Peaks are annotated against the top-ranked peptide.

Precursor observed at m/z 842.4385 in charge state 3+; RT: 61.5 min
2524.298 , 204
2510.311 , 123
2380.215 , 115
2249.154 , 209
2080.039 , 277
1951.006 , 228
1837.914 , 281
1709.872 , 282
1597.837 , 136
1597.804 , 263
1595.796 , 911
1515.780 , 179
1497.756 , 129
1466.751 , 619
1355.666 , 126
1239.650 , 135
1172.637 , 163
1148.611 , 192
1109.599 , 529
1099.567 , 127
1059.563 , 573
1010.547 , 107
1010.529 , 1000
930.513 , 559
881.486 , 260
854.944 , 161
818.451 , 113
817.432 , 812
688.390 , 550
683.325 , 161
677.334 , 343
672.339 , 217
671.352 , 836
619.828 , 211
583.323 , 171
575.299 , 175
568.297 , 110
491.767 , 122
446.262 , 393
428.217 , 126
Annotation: 446.262 y4, 575.299 y5 +E, 688.390 y6 +I, 817.432 y7 +E, 930.513 y8 +I, 1059.563 y9 +E, 1172.637 y10 +L, 1515.780 y13 +VED, 671.352 b6, 881.486 b8 +PI, 1010.529 b9 +E, 1109.599 b10 +V, 619.828 b11²⁺ +E, 677.334 b12²⁺ +D, 1466.751 b13 +L, 1595.796 b14 +E, 854.944 b15²⁺ +I, 1837.914 b16 +E, 1951.006 b17 +I, 2080.039 b18 +E, 1497.756 y13-H2O, 568.297 int. PIEVE, 683.325 int. PIEVED
Call: NTRGELPIEVEDLEIEIEGLEK - 99%
Calculated monoisotopic mass: 2524.2908 Da; Precursor mass error: +1.1 ppm; Species: Chryseobacterium nematophagum; Neutral mass: 2524.294 Da; Stretches of unproven order: N1-L6, P7-I8, G19-K22

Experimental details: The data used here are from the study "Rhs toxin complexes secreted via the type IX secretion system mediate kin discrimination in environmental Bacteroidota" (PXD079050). The sample derives from Chryseobacterium nematophagum. Experimental condition: material: culture supernatant (secreted proteins); time: overnight culture; extract: TCA precipitation. The enzyme used for digestion was trypsin. Instrument = timsTOF HT.